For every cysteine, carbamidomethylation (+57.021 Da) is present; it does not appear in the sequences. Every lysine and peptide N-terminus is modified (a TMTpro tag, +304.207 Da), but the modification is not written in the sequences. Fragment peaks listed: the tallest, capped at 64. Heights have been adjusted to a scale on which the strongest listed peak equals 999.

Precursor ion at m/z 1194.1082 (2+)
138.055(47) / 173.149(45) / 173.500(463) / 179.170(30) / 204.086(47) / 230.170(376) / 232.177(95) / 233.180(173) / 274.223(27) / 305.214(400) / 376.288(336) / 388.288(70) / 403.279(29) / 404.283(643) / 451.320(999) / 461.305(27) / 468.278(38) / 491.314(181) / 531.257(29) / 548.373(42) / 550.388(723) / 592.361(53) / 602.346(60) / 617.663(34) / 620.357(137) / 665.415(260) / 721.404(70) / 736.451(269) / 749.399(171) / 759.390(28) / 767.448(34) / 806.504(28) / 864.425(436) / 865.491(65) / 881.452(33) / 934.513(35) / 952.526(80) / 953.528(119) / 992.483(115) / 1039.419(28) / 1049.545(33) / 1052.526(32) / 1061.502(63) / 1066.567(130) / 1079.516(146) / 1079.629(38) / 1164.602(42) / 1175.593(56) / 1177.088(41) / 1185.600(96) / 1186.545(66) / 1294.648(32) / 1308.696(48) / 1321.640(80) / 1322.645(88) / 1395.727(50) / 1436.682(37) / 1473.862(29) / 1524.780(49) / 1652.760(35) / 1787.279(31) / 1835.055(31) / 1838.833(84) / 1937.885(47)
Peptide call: VSEEDQSLENSEADVK 99%
PTMs: only the fixed ones
Monoisotopic mass: 2386.1997 Da
Precursor mass error: +0.9 ppm
Intensity explained: 70%
Cleavages seen: 14 of 15
Protein match: ATP-binding cassette sub-family A member 2 (Abca2, Q9ESR9)
Residues: 1321-1336
Species: Rattus norvegicus
Measured neutral mass: 2386.202 Da
Peak labels:
305.214: intact tag
376.288: a1
404.283: b1
451.320: y1
491.314: b2
550.388: y2
592.361: a3
602.346: b3-H2O
620.357: b3
665.415: y3
721.404: a4
736.451: y4
749.399: b4
864.425: b5
865.491: y5
934.513: y6-H2O
952.526: y6
992.483: b6
1049.545: y7-NH3
1061.502: b7-H2O
1066.567: y7
1079.516: b7
1185.600: parent-NH3(2+)
1308.696: y9
1321.640: b9
1322.645: b9 iso1
1395.727: y10

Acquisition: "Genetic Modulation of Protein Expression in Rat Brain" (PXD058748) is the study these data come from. The biological material was derived from Rattus norvegicus. Conditions of this sample: material: whole brain. Protease used: trypsin. The measurements used Orbitrap Fusion as the mass spectrometer and HCD for fragmentation.